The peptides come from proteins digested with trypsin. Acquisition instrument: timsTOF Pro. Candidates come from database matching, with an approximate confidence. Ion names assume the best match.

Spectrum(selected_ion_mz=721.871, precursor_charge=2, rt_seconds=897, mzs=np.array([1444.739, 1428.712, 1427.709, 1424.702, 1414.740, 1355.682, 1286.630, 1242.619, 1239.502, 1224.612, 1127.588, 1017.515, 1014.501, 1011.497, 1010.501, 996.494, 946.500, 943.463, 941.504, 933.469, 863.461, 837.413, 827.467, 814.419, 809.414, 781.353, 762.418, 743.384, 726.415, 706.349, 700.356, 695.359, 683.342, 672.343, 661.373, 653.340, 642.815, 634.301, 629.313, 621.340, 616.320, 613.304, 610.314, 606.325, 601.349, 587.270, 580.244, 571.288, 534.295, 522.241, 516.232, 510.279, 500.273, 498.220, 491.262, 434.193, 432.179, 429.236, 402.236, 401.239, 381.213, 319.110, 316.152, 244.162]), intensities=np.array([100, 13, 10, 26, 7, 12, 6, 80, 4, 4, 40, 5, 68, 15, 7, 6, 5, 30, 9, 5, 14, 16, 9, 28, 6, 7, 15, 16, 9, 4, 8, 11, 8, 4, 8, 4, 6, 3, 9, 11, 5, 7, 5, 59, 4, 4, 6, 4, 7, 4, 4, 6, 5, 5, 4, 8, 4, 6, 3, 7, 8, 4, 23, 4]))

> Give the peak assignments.
y11 1242.619; y9 1014.501; y5 606.325; y10 1127.588; y8 943.463; y7 814.419; b3 316.152; y6 743.384; b8 837.413; y12 1355.682; b6 629.313; b7 700.356; y3 381.213; a4 401.239; y11-NH3++ 613.304; b4 429.236; y9-H2O 996.494; a8 809.414; b5 500.273; y11-H2O 1224.612; y4-H2O 491.262

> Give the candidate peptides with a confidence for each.
SLDIAEAHPQFSK
Certainty: 99%

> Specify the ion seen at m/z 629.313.
That peak, m/z 629.313, is b6: the first 6 residues (SLDIAE), charge 1+.

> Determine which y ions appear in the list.
y3, y5, y6, y7, y8, y9, y10, y11 and y12.